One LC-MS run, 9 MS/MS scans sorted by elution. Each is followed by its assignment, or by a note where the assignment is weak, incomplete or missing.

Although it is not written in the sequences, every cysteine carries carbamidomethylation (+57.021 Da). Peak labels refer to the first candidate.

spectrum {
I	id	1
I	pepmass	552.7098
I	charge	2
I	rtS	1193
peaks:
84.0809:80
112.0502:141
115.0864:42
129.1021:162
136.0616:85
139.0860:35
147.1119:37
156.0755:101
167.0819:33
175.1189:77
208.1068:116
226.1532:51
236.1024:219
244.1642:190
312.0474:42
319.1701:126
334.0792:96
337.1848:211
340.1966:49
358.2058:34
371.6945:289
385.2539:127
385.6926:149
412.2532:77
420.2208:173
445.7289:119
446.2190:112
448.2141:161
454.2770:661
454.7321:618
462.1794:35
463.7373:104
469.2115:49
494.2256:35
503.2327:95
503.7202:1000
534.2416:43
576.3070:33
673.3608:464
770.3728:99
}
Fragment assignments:
- y1, 175.1189
- y3, 319.1701
- y4, 448.2141
- y5, 576.3070
- y6, 673.3608
- y6^2, 337.1848
- y8^2, 469.2115
- y7-H3PO4^2, 371.6945
- y8-H3PO4^2, 420.2208
- b2-H3PO4, 167.0819
- b3-H3PO4, 334.0792
- precursor-H3PO4^2, 503.7202
- int(PK), 226.1532
- imm K-NH3, 84.0809
Sequences that fit:
* S[Phospho]PS[Phospho]PKESGR - near certain
Formula: C38H67N13O21P2
Monoisotopic mass: 1103.4050 Da
Explained intensity: 45%
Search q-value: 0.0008
Observed mass: 1103.405 Da

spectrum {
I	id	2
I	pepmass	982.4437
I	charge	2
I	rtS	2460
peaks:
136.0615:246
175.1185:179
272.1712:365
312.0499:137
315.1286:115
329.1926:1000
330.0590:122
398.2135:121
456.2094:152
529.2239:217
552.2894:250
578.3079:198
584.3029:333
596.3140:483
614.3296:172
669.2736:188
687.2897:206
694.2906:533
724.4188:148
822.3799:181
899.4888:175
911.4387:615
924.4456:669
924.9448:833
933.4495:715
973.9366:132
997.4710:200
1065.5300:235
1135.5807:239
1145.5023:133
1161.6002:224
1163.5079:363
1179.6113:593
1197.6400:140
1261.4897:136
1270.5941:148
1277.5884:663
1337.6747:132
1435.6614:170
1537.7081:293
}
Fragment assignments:
- y1, 175.1185
- y3, 329.1926
- y6, 694.2906
- y7, 822.3799
- y11, 1277.5884
- y13, 1435.6614
- b5, 529.2239
- b7, 687.2897
- b12, 1270.5941
- y4-H3PO4, 398.2135
- y6-H3PO4, 596.3140
- y10-NH3, 1163.5079
- y11-H3PO4, 1179.6113
- y13-H3PO4, 1337.6747
- b7-H2O, 669.2736
- b15-H3PO4, 1537.7081
- precursor-H3PO4^2, 933.4495
- precursor-NH3^2, 973.9366
- int(GEQ), 315.1286
- int(PTQE), 456.2094
- int(PTQEK), 584.3029
Sequences that fit:
* VGEQDSAPTQEKPTS[Phospho]PGR - very likely
Formula: C77H127N24O34P
Monoisotopic mass: 1962.8684 Da
Explained intensity: 57%
Observed mass: 1962.873 Da

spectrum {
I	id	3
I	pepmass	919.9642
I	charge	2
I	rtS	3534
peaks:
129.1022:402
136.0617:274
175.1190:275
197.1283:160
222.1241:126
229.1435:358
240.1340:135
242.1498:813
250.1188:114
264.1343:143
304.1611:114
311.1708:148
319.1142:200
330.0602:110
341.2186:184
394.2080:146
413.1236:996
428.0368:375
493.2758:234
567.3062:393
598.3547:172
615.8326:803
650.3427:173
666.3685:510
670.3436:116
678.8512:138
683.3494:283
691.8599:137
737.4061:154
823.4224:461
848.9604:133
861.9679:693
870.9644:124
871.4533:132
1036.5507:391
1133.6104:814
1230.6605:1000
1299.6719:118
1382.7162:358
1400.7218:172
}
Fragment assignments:
- y1, 175.1190
- y2, 304.1611
- y5, 666.3685
- y6, 737.4061
- y9, 1036.5507
- y10, 1133.6104
- y10^2, 567.3062
- y11, 1230.6605
- y11^2, 615.8326
- b3, 242.1498
- b4, 341.2186
- y12-H3PO4, 1299.6719
- y12-H3PO4^2, 650.3427
- y13-H3PO4, 1400.7218
Sequences that fit:
* AAVVTS[Phospho]PPPTTAPHKER - near certain
Formula: C77H128N23O27P
Monoisotopic mass: 1837.9088 Da
Explained intensity: 47%
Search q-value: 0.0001
Observed mass: 1837.914 Da

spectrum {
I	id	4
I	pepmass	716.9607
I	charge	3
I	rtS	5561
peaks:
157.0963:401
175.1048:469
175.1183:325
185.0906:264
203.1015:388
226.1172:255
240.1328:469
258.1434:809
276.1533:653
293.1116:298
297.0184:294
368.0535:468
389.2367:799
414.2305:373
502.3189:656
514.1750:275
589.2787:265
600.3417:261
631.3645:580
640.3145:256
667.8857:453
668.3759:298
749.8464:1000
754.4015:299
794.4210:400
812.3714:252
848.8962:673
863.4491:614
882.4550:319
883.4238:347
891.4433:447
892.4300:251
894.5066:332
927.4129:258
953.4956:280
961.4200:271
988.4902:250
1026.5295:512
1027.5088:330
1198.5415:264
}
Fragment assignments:
- y2, 276.1533
- y3, 389.2367
- y4, 502.3189
- y5, 631.3645
- y6, 794.4210
- y7, 961.4200
- b2, 203.1015
- y2-H2O, 258.1434
- y7-H3PO4, 863.4491
- y10-H3PO4, 1198.5415
- b2-H2O, 185.0906
- b3-H2O^2, 157.0963
- b4-H3PO4, 414.2305
- b8-H3PO4, 812.3714
- a2, 175.1048
- int(YE), 293.1116
- int(PEDGD), 514.1750
Sequences that fit:
* TTKT[Phospho]PEDGDYS[Phospho]YEIIEK - very likely
* TT[Phospho]KTPEDGDYS[Phospho]YEIIEK - long shot
* T[Phospho]TKTPEDGDYS[Phospho]YEIIEK - long shot
Formula: C87H135N19O40P2
Monoisotopic mass: 2147.8589 Da
Explained intensity: 47%
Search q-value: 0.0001
Observed mass: 2147.860 Da

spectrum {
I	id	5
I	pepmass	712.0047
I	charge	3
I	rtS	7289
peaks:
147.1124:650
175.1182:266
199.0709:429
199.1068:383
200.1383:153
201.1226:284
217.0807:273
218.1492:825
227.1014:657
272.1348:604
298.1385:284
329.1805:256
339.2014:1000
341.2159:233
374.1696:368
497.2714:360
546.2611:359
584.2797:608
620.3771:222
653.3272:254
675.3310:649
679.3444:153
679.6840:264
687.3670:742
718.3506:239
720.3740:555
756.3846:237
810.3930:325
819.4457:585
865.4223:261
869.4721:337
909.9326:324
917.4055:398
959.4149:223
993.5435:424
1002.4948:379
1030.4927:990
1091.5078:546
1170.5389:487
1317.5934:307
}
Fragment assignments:
- y1, 147.1124
- y2, 218.1492
- y7, 687.3670
- b2, 272.1348
- b8, 917.4055
- b9, 1030.4927
- b10^2, 584.2797
- y2-H2O, 200.1383
- y2-NH3, 201.1226
- y3-H2O, 329.1805
- y8-H3PO4, 756.3846
- y9-H3PO4, 869.4721
- b12-H3PO4^2, 675.3310
- b17-H3PO4^2, 909.9326
- a9, 1002.4948
- precursor-H3PO4^3, 679.3444
- int(ES-H2O), 199.0709
- int(PT), 199.1068
- int(ES), 217.0807
- precursor-H3PO4^3 13C, 679.6840
Sequences that fit:
* RDPFQESGLHLS[Phospho]PTAAEAK - very likely
Formula: C89H141N26O33P
Monoisotopic mass: 2132.9892 Da
Explained intensity: 53%
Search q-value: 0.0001
Observed mass: 2132.992 Da

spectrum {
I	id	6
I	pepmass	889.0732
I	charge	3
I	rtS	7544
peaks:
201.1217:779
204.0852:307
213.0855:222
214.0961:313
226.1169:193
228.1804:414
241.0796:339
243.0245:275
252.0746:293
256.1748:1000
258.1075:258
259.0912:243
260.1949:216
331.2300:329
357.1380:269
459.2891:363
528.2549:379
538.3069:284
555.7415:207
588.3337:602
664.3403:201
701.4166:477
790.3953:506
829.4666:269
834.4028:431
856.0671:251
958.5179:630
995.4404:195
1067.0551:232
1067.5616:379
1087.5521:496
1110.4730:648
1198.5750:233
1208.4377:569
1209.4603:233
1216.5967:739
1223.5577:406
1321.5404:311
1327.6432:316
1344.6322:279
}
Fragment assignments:
- y2, 260.1949
- y3, 331.2300
- y4, 459.2891
- y5, 588.3337
- y6, 701.4166
- y7, 829.4666
- y8, 958.5179
- y9, 1087.5521
- y10, 1216.5967
- y11, 1344.6322
- b2, 256.1748
- b5, 538.3069
- b11, 1208.4377
- b12, 1321.5404
- y10-H2O, 1198.5750
- y11-NH3, 1327.6432
- b7-H3PO4, 664.3403
- b10-H3PO4, 995.4404
- b11-H3PO4, 1110.4730
- b11-H3PO4^2, 555.7415
- b12-H3PO4, 1223.5577
- a2, 228.1804
- int(EE-H2O), 241.0796
- int(QE), 258.1075
- int(EE), 259.0912
Sequences that fit:
* RVPGQGS[Phospho]SEDDLQEEEQIEQAIK - toss-up
* RVPGQGSS[Phospho]EDDLQEEEQIEQAIK - toss-up
Observed mass: 2664.198 Da

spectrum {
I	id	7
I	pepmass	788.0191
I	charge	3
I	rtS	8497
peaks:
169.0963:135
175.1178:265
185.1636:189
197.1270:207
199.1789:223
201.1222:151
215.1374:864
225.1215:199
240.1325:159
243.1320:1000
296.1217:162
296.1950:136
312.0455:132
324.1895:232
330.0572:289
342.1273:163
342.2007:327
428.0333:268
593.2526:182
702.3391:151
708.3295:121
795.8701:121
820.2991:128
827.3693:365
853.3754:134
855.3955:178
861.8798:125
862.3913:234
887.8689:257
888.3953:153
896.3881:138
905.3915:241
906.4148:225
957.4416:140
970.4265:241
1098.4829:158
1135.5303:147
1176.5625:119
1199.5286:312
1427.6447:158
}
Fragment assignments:
- y1, 175.1178
- y5, 708.3295
- y6, 855.3955
- y7, 970.4265
- y8, 1098.4829
- y9, 1199.5286
- y11, 1427.6447
- y13^2, 827.3693
- b2, 243.1320
- b3, 342.2007
- y9-CH4SO, 1135.5303
- y14-H3PO4^2, 861.8798
- y15-H3PO4^2, 905.3915
- b2-H2O, 225.1215
- b3-H2O, 324.1895
- a2, 215.1374
- int(LS), 201.1222
- int(PED), 342.1273
Sequences that fit:
* ELVLSS[Phospho]PEDLTQDFEEM[Oxidation]KR - near certain
Formula: C97H157N24O40PS
Monoisotopic mass: 2361.0447 Da
Explained intensity: 57%
Observed mass: 2361.035 Da

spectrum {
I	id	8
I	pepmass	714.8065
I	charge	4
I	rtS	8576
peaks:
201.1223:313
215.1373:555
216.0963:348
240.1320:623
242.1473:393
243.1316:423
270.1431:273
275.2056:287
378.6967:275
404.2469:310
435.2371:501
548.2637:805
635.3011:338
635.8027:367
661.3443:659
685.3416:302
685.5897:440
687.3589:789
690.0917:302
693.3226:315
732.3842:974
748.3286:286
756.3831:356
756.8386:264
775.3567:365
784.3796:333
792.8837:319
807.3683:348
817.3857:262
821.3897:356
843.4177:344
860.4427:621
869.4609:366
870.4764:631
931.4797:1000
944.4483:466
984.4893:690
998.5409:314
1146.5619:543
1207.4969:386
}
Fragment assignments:
- y9^2, 635.3011
- y11^2, 756.8386
- y12^2, 807.3683
- b2, 243.1316
- y11-NH3^2, 748.3286
- a2, 215.1373
- y9^2 13C, 635.8027
Sequences that fit:
* ELVLS[Phospho]S[Phospho]PEDLTQDFEEM[Oxidation]KREER - toss-up
Observed mass: 2855.197 Da

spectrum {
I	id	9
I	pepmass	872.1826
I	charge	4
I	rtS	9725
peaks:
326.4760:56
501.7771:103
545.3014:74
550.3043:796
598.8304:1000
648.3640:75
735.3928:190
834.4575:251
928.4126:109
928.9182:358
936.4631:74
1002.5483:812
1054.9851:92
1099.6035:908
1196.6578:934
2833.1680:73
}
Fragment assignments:
- y6, 648.3640
- y7, 735.3928
- y8, 834.4575
- y10, 1002.5483
- y10^2, 501.7771
- y11, 1099.6035
- y11^2, 550.3043
- y12, 1196.6578
- y12^2, 598.8304
- b16^2, 928.4126
- b5-H3PO4, 545.3014
- b19-H2O^2, 1054.9851
Sequences that fit:
* ISKFS[Phospho]PIEEAKDVESDLASYPPPAVSSSLVSR - likely
* IS[Phospho]KFSPIEEAKDVESDLASYPPPAVSSSLVSR - long shot
Observed mass: 3484.701 Da

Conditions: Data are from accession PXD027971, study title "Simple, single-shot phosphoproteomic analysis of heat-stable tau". Species in the dataset: Macaca mulatta and Rattus norvegicus. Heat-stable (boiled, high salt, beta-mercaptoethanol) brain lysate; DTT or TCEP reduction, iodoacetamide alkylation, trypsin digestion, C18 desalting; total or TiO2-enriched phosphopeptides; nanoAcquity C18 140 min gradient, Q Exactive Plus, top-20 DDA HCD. Sample details: material: dorsolateral prefrontal cortex; time: 28.6 years of age; age group: aged; extract: heat-stable fraction, TiO2 phosphopeptide enrichment. Proteolytic enzyme: trypsin.